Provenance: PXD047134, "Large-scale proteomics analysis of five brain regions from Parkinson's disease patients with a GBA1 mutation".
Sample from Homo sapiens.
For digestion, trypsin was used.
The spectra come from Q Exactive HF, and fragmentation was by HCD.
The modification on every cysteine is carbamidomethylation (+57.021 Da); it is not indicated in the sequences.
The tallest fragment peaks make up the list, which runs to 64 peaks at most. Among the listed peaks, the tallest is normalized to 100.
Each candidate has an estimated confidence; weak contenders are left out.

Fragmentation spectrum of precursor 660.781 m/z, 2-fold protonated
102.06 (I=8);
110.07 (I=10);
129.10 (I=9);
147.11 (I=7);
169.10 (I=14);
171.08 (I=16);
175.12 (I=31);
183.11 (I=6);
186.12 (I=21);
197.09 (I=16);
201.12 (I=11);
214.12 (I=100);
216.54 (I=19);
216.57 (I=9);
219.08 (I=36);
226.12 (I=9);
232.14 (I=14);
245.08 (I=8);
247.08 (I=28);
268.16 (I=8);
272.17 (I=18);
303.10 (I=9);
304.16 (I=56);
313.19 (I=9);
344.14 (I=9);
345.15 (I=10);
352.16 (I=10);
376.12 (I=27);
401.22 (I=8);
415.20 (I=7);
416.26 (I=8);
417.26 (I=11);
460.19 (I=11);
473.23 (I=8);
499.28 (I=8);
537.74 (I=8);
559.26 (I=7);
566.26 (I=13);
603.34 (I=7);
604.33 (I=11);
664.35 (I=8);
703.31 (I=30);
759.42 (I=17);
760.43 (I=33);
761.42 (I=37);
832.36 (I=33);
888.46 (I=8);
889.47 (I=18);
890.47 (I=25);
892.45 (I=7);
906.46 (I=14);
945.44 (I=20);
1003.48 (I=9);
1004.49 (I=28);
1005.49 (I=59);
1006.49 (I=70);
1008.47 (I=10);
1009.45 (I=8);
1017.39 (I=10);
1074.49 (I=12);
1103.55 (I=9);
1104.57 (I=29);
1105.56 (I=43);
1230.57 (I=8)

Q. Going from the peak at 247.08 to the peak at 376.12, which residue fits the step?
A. The spacing of 129.04 matches glutamate (E), whose residue mass is 129.04.

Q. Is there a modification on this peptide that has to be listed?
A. No modifications to list.

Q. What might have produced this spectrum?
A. DMELEHFDER
Confidence in the match: secure

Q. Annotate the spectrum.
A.
| m/z | ion |
|---|---|
| 102.06 | imm. E |
| 110.07 | imm. H |
| 175.12 | y(1) |
| 219.08 | a(2) |
| 247.08 | b(2) |
| 304.16 | y(2) |
| 352.16 | y(5)(2+) |
| 376.12 | b(3) |
| 473.23 | y(7)(2+) |
| 537.74 | y(8)(2+) |
| 566.26 | y(4) |
| 703.31 | y(5) |
| 832.36 | y(6) |
| 945.44 | y(7) |
| 1017.39 | b(8) |
| 1074.49 | y(8) |

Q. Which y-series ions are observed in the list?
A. y1, y2, y4, y5, y6, y7 and y8.